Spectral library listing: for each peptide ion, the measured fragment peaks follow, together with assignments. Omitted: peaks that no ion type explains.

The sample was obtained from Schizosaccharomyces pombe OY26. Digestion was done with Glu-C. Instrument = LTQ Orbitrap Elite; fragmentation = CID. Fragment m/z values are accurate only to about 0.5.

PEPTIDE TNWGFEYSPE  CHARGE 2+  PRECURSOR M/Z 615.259
  245.05 100 [y2]
  332.08 55 [y3]
  402.18 12 [b3]
  403.20 4 [b3 isotope]
  459.27 4 [b4]
  495.33 20 [y4]
  588.26 31 [b5-H2O]
  589.24 40 [b5-NH3]
  590.44 5 [b5-NH3 isotope]
  624.22 27 [y5]
  717.29 5 [b6-H2O]
  735.20 26 [b6]
  771.34 14 [y6]
  828.36 12 [y7]
  880.37 9 [b7-H2O]
  881.30 21 [b7-NH3]
  898.41 49 [b7]
  899.30 4 [b7 isotope]
  967.40 11 [b8-H2O]
  968.35 19 [b8-NH3]
  985.43 46 [b8]
Certainty: firm, 99%